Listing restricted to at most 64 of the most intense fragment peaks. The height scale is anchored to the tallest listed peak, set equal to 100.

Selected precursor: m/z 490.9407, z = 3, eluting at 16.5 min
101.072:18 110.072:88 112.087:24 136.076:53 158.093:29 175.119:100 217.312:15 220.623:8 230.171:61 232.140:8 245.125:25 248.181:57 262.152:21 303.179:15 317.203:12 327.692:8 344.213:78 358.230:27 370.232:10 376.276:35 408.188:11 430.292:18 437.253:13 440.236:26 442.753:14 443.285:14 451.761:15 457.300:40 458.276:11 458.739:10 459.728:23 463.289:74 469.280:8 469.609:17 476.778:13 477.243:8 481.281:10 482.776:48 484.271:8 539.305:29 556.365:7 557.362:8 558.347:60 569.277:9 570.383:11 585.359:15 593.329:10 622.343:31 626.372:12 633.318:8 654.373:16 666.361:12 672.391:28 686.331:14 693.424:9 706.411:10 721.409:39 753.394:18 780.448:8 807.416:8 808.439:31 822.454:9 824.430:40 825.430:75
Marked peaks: 175.119 -> y(1) | 303.179 -> y(2) | 440.236 -> y(3) | 220.623 -> y(3)^2 | 539.305 -> y(4) | 358.230 -> b(1) | 457.300 -> b(2) | 585.359 -> b(3) | 672.391 -> b(4) | 158.093 -> y(1)-NH3 | 622.343 -> y(5)-CH4SO | 654.373 -> b(4)-H2O | 557.362 -> a(3) | 469.609 -> precursor-CH4SO^3 | 101.072 -> Imm-Q | 110.072 -> Imm-H | 112.087 -> Imm-R-NH3 | 230.171 -> whole tag
Sequence: (+229.16)-QVQSLM(+15.99)VHQR
Certainty: confident, 99%
Cleavages seen: 8 of 9
Protein: SWI/SNF-related matrix-associated actin-dependent regulator of chromatin subfamily E member 1 (Smarce1, Q56A18)
Position in protein: 195-204
Protein's organism: Rattus norvegicus
Order taken from the database: L5-M6

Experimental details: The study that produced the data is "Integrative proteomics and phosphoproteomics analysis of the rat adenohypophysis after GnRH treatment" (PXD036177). Sample source (organism): Rattus norvegicus. Sample conditions: material: adenohypophysis; multiplexed conditions: negative control and GnRH (gonadorelin) treated. Cleaved with trypsin. Instrument used: Q Exactive HF. Fragmentation used: HCD.